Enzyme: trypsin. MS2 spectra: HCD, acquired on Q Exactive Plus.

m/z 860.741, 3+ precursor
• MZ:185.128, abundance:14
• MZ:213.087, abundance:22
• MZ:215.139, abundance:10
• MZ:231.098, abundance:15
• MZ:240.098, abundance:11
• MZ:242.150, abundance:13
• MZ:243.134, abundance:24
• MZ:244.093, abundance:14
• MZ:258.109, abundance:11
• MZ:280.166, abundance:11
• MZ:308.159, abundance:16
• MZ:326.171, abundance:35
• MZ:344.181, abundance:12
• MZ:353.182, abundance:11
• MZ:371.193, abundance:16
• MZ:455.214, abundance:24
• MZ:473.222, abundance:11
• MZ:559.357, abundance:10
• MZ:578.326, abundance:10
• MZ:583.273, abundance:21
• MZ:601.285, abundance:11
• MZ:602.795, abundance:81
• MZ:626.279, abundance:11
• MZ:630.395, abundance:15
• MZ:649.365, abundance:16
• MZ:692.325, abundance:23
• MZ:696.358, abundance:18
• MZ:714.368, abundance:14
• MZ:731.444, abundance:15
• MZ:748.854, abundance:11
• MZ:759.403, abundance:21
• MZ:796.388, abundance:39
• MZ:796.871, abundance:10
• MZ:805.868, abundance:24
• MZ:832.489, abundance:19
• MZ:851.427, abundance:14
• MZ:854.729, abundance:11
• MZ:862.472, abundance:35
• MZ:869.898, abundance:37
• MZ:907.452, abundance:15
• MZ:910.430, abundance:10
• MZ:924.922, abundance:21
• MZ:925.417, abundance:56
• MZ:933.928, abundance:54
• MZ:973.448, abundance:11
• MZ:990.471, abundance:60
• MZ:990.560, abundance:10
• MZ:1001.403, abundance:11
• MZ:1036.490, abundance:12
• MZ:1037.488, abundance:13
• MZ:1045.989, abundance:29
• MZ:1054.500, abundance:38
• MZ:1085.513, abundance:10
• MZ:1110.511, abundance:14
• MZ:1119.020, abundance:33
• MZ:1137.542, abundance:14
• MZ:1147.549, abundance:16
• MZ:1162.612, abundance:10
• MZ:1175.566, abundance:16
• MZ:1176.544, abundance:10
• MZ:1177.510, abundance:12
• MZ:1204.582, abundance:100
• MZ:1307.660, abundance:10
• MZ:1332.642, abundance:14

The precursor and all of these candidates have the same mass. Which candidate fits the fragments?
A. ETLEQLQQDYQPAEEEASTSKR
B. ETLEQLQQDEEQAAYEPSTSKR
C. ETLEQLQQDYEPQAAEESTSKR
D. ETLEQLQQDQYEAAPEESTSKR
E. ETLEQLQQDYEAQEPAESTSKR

ETLEQLQQDYQPAEEEASTSKR, labeled A. A count of matched b and y ions gives 20 for A, 14 for B, 16 for C, 16 for D and 15 for E.

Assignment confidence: 99%
Fragment matches:
y_11: 1204.582
y_11++: 602.795
y_17++: 990.471
y_16-NH3++: 925.417
y_16++: 933.928
y_18++: 1054.500
y_15++: 869.898
b_3-H2O: 326.171
y_19++: 1119.020
y_18-NH3++: 1045.989
b_4-H2O: 455.214
y_14++: 805.868
LE internal: 243.134
b_2-H2O: 213.087
b_5-H2O: 583.273
y_16-H2O++: 924.922
b_6-H2O: 696.358
LEQ internal: 371.193
y_6: 649.365
y_20++: 1175.566
y_8: 907.452
b_2: 231.098
y_19-NH3++: 1110.511
QD internal: 244.093
b_6: 714.368
y_12: 1332.642
y_9 13C: 1037.488
QL internal: 242.150
y_9: 1036.490
b_3: 344.181
b_5: 601.285
LEQ-H2O internal: 353.182
EQ-H2O internal: 240.098
EQ internal: 258.109
b_4: 473.222
y_14-H2O++: 796.871
y_5: 578.326
TL internal: 215.139
b_9: 1085.513